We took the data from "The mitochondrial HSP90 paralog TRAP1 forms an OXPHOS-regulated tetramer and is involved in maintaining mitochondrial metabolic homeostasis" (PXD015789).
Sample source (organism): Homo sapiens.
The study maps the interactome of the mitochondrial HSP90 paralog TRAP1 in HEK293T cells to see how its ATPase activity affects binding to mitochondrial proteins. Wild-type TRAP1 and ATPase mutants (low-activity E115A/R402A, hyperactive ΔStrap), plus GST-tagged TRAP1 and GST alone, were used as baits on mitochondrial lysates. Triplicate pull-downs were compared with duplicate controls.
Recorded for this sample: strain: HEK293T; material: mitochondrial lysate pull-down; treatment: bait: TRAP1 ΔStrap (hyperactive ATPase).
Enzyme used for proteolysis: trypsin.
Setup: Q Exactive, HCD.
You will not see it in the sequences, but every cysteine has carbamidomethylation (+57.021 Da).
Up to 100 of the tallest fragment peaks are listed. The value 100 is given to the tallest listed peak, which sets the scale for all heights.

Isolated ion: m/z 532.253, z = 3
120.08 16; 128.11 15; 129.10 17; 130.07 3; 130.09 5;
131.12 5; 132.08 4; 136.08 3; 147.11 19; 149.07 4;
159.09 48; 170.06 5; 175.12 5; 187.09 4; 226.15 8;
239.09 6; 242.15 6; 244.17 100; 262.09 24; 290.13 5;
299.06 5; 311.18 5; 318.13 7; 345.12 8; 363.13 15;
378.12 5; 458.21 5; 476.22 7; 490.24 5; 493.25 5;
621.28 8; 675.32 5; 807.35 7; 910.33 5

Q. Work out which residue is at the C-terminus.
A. Lysine, symbol K.

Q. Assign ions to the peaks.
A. y1-H2O = 129.10; y1-NH3 = 130.09; y1 = 147.11; immonium W = 159.09; y2-H2O = 226.15; int(LQ) = 242.15; y2 = 244.17; b2 = 262.09; int(WM-CO) = 290.13; int(WM) = 318.13; b3-H2O = 345.12; b3 = 363.13; int(MMD) = 378.12; b4-H2O = 458.21; b4 = 476.22; y4 = 490.24; y5 = 621.28; b6 = 675.32; y6 = 807.35

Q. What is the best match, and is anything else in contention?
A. M(ox)NTLQAIWMMDPK
Confidence: 0.99

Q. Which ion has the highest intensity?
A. The ion y2 gives the peak at m/z 244.17; it corresponds to the last 2 residues (PK), charge 1+.

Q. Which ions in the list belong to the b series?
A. b2, b3, b4 and b6.

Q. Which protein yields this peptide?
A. Heat shock protein 75 kDa, mitochondrial (TRAP1, Q12931), residues 292 to 304.